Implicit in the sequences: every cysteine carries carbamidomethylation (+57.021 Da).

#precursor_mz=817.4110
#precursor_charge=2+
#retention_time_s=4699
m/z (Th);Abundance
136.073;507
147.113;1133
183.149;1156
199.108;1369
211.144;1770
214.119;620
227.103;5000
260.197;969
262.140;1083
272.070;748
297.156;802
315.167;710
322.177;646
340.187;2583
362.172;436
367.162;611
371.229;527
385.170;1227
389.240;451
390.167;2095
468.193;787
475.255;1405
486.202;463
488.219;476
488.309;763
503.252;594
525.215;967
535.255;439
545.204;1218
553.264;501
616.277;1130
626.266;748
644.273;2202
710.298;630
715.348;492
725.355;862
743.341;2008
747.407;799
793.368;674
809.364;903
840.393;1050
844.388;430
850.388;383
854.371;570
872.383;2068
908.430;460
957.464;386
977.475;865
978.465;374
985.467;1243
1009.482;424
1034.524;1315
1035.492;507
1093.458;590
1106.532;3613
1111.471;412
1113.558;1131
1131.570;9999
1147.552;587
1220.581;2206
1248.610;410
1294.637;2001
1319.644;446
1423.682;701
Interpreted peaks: y1 147.113; a2 183.149; b2 211.144; y2 260.197; b3-H2O 322.177; b3 340.187; y3-H2O 371.229; int PGTE 385.170; y3 389.240; int PEY 390.167; a4 475.255; int ECVV 488.219; y4 488.309; b4 503.252; int PGTEC 545.204; int PGTECV 644.273; y6 747.407; y9 1034.524; y10-H2O 1113.558; y10 1131.570; y11 1294.637; y12 1423.682
Assignment: LPEYPGTECVVELK
Match probability: 0.99
Also possible: nothing close
Modifications: only the fixed ones | Chemical formula: C73H116N16O24S | Cleavages seen: 9 of 13 | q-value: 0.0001 | Source protein: NAD(P)H-hydrate epimerase (g.25498, A0A1B6FG01) | Location: 270-283

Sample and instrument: Recorded for this sample: organism: Cuerna striata; material: spermatostyles (pooled from several males); extract: SDS-PAGE gel slice, in-gel tryptic digest; fraction: gel slice 4. Proteins were digested with trypsin. Tandem mass spectra were obtained on Orbitrap Fusion Lumos.